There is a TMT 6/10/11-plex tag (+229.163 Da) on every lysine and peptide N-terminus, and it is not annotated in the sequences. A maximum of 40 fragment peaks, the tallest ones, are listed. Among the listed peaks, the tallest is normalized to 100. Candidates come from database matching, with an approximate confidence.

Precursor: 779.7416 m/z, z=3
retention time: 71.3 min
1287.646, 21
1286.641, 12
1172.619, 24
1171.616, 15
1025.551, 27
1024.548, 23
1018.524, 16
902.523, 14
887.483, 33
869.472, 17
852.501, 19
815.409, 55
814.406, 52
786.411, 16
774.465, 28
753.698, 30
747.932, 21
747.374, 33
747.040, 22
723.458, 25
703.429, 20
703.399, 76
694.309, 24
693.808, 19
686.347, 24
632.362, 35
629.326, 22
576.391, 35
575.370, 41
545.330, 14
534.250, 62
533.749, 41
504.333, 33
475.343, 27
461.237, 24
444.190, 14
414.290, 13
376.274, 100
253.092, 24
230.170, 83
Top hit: IAMSAPSMQASMQAQAQK
Assignment confidence: confident
Other candidates: nothing close
Modified residues: only the fixed ones
Molecular formula: C92[13C]8H171N25[15N]2O30S3
Monoisotopic mass: 2336.2056 Da
Mass error: -1.1 ppm
Intensity explained: 44%
Backbone bonds with an ion: 12 of 17
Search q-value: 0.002
Measured neutral mass: 2336.203 Da
Matched peaks:
1287.646, 21 "n/a"
1286.641, 12 "b11-H2O"
1172.619, 24 "n/a"
1171.616, 15 "n/a"
1025.551, 27 "n/a"
1024.548, 23 "n/a"
1018.524, 16 "b8"
902.523, 14 "y6"
887.483, 33 "b7"
869.472, 17 "b7-H2O"
852.501, 19 "n/a"
815.409, 55 "n/a"
814.406, 52 "n/a"
786.411, 16 "n/a"
774.465, 28 "y5"
753.698, 30 "n/a"
747.932, 21 "n/a"
747.374, 33 "n/a"
747.040, 22 "n/a"
723.458, 25 "n/a"
703.429, 20 "y4"
703.399, 76 "b5"
694.309, 24 "n/a"
693.808, 19 "n/a"
686.347, 24 "n/a"
632.362, 35 "b4"
629.326, 22 "n/a"
576.391, 35 "n/a"
575.370, 41 "y3"
545.330, 14 "b3"
534.250, 62 "n/a"
533.749, 41 "n/a"
504.333, 33 "y2"
475.343, 27 "n/a"
461.237, 24 "n/a"
444.190, 14 "internal-PSMQ"
414.290, 13 "b2"
376.274, 100 "y1"
253.092, 24 "n/a"
230.170, 83 "cleaved tag"

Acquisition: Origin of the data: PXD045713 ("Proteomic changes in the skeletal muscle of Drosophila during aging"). The origin of the sample is Drosophila melanogaster. The sample was digested using trypsin. Spectra from Orbitrap Fusion, fragmentation method HCD.